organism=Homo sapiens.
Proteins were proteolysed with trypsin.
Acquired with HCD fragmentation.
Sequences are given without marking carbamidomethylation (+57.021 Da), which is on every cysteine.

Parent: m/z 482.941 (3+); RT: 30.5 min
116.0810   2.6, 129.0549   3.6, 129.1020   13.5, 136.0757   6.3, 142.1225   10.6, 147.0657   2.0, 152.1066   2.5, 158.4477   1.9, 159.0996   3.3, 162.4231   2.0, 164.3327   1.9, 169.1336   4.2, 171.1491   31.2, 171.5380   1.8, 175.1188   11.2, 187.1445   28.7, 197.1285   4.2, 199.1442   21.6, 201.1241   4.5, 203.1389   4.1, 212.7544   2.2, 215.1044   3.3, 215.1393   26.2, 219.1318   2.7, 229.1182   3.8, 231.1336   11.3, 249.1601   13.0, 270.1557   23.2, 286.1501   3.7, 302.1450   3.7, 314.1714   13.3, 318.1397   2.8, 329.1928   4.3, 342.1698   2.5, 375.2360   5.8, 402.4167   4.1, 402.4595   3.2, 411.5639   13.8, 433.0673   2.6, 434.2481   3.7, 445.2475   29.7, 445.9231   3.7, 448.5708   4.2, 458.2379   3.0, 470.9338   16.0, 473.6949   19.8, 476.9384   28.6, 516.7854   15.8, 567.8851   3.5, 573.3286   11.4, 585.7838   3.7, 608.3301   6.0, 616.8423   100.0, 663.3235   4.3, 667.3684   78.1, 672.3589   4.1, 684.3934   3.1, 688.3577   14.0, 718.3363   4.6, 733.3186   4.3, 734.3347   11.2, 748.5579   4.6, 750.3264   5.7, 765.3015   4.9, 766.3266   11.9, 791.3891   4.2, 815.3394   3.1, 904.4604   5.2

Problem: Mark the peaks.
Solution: {"175.1188": "y(1)", "187.1445": "a(2)", "197.1285": "b(2)-H2O", "201.1241": "SI internal", "215.1393": "b(2)", "411.5639": "y(10)^3", "434.2481": "y(3)", "445.2475": "y(11)^3", "476.9384": "precursor-H2O^3", "516.7854": "y(8)^2", "573.3286": "y(9)^2", "608.3301": "y(10)-NH3^2", "616.8423": "y(10)^2", "663.3235": "y(5)", "667.3684": "y(11)^2", "791.3891": "y(6)", "904.4604": "y(7)"}

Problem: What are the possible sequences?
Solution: {"LTSIKIQNDKMR": "99%"}